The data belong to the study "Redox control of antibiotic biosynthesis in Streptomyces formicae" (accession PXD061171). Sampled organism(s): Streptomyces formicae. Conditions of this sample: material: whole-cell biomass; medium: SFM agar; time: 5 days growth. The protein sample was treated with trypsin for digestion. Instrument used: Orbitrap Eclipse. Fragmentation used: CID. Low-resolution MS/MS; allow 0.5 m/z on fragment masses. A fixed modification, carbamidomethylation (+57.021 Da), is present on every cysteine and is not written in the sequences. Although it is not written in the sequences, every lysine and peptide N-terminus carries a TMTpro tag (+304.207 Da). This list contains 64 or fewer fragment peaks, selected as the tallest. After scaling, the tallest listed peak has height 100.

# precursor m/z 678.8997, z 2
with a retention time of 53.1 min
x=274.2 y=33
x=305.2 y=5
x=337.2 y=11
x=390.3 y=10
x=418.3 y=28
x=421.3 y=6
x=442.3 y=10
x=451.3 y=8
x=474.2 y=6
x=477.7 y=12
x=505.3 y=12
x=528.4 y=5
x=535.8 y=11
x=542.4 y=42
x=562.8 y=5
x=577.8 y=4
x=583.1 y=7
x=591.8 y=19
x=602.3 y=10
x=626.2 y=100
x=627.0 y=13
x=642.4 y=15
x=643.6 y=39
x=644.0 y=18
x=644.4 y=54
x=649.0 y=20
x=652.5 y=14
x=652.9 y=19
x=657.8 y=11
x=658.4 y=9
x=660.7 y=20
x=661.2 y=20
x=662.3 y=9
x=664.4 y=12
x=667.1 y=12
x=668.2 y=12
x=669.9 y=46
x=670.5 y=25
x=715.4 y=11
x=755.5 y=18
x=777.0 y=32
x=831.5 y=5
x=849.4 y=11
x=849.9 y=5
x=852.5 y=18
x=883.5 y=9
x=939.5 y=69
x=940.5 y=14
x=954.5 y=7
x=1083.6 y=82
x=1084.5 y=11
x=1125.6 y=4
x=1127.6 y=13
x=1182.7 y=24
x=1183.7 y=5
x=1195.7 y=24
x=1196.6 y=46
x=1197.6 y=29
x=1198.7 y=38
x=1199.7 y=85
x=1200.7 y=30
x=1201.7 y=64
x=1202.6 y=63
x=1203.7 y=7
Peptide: LSHLQAEVR
How sure: 99%
Alternatives: none
PTMs: only the fixed ones
Formula: C53[13C]7H102N16[15N]2O17
Monoisotopic mass: 1355.7846 Da
Precursor error: +0.2 ppm
Matched intensity: 35%
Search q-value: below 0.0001
Measured neutral mass: 1355.785 Da
Peak annotations: 274.2 (y(2)+), 390.3 (a(1)+), 418.3 (b(1)+), 442.3 (b(5)++), 474.2 (y(4)+), 505.3 (b(2)+), 542.4 (b(7)++), 591.8 (b(8)++), 602.3 (y(5)+), 642.4 (b(3)+), 669.9 (p-H2O++), 715.4 (y(6)+), 755.5 (b(4)+), 852.5 (y(7)+), 883.5 (b(5)+), 939.5 (y(8)+), 940.5 (y(8)+ M+1), 954.5 (b(6)+), 1083.6 (b(7)+), 1084.5 (b(7)+ M+1), 1182.7 (b(8)+), 1183.7 (b(8)+ M+1)